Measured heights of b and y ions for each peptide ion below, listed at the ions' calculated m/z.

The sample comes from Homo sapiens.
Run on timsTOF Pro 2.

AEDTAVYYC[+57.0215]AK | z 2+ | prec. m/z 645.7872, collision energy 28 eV
218.150 ... 64 "y2", 316.114 ... 55 "b3", 378.181 ... 67 "y3", 417.162 ... 8 "b4", 488.199 ... 54 "b5",
541.244 ... 58 "y4", 587.267 ... 33 "b6", 704.307 ... 100 "y5", 803.376 ... 77 "y6", 874.413 ... 70 "y7",
975.460 ... 44 "y8", 1090.487 ... 42 "y9"

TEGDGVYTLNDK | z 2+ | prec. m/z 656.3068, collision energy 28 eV
231.098 ... 44 "b2", 288.119 ... 43 "b3", 376.183 ... 48 "y3", 403.146 ... 49 "b4", 460.167 ... 44 "b5",
489.267 ... 48 "y4", 559.236 ... 47 "b6", 590.314 ... 61 "y5", 753.378 ... 100 "y6", 823.347 ... 4 "b8",
852.446 ... 22 "y7", 909.468 ... 26 "y8", 936.431 ... 33 "b9", 1024.495 ... 40 "y9", 1050.474 ... 16 "b10",
1081.516 ... 37 "y10", 1165.501 ... 32 "b11", 1210.559 ... 29 "y11"

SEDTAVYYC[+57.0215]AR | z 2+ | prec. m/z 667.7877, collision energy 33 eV
217.082 ... 100 "b2", 332.109 ... 61 "b3", 406.187 ... 6 "y3", 504.194 ... 55 "b5", 569.250 ... 67 "y4",
603.262 ... 50 "b6", 732.313 ... 55 "y5", 766.325 ... 6 "b7", 831.382 ... 49 "y6", 902.419 ... 52 "y7",
1003.467 ... 35 "y8", 1118.494 ... 21 "y9"

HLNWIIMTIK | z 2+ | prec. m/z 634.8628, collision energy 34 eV
251.150 ... 94 "b2", 260.197 ... 35 "y2", 361.245 ... 80 "y3", 492.285 ... 76 "y4", 605.369 ... 45 "y5",
664.357 ... 89 "b5", 718.453 ... 52 "y6", 777.441 ... 100 "b6", 904.532 ... 37 "y7", 908.481 ... 69 "b7",
1009.529 ... 61 "b8", 1018.575 ... 39 "y8", 1131.659 ... 82 "y9"

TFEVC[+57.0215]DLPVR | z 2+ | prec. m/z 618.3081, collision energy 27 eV
249.123 ... 60 "b2", 371.240 ... 100 "y3", 378.166 ... 75 "b3", 477.234 ... 34 "b4", 484.324 ... 59 "y4",
599.351 ... 40 "y5", 637.265 ... 46 "b5", 759.382 ... 62 "y6", 858.450 ... 50 "y7", 865.376 ... 36 "b7",
962.429 ... 55 "b8", 987.493 ... 72 "y8", 1134.561 ... 30 "y9"

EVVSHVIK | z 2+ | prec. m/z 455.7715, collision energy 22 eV
229.118 ... 70 "b2", 359.265 ... 54 "y3", 496.324 ... 53 "y4", 583.356 ... 53 "y5", 651.346 ... 35 "b6",
682.425 ... 100 "y6", 764.430 ... 54 "b7", 781.493 ... 59 "y7"

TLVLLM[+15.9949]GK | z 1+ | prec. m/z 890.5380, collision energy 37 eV
314.207 ... 78 "b3", 351.170 ... 70 "y3", 427.292 ... 88 "b4", 464.254 ... 42 "y4", 577.338 ... 100 "y5",
676.406 ... 27 "y6", 687.411 ... 6 "b6", 744.432 ... 54 "b7"

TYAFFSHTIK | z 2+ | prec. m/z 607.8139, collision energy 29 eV
260.197 ... 42 "y2", 265.118 ... 58 "b2", 336.155 ... 52 "b3", 361.245 ... 31 "y3", 483.224 ... 61 "b4",
585.336 ... 73 "y5", 630.292 ... 10 "b5", 732.404 ... 42 "y6", 854.383 ... 32 "b7", 879.472 ... 34 "y7",
950.509 ... 100 "y8", 955.431 ... 46 "b8", 1113.573 ... 34 "y9"

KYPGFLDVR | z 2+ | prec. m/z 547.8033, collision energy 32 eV
274.187 ... 100 "y2", 502.298 ... 96 "y4", 649.367 ... 96 "y5", 706.388 ... 85 "y6", 706.392 ... 58 "b6",
803.441 ... 95 "y7", 821.419 ... 80 "b7", 966.504 ... 76 "y8"

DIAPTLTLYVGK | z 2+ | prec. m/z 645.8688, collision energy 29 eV
229.118 ... 79 "b2", 300.155 ... 41 "b3", 303.203 ... 29 "y3", 466.266 ... 25 "y4", 579.350 ... 51 "y5",
611.340 ... 26 "b6", 680.398 ... 34 "y6", 712.388 ... 40 "b7", 793.482 ... 22 "y7", 894.529 ... 18 "y8",
988.535 ... 28 "b9", 991.582 ... 100 "y9", 1062.619 ... 33 "y10", 1087.603 ... 22 "b10"

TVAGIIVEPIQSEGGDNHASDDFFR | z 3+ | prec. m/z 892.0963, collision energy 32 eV
201.123 ... 52 "b2", 272.160 ... 46 "b3", 329.182 ... 22 "b4", 442.266 ... 100 "b5", 555.350 ... 47 "b6",
654.419 ... 61 "b7", 777.316 ... 47 "y14(2+)", 783.461 ... 91 "b8", 786.342 ... 7 "y6", 857.379 ... 24 "y7",
909.455 ... 39 "b18(2+)", 946.414 ... 71 "y17(2+)", 993.598 ... 27 "b10", 1010.935 ... 50 "y18(2+)", 1046.003 ... 41 "b21(2+)",
1060.469 ... 73 "y19(2+)", 1117.011 ... 62 "y20(2+)", 1173.553 ... 29 "y21(2+)", 1202.064 ... 41 "y22(2+)", 1237.583 ... 28 "y23(2+)"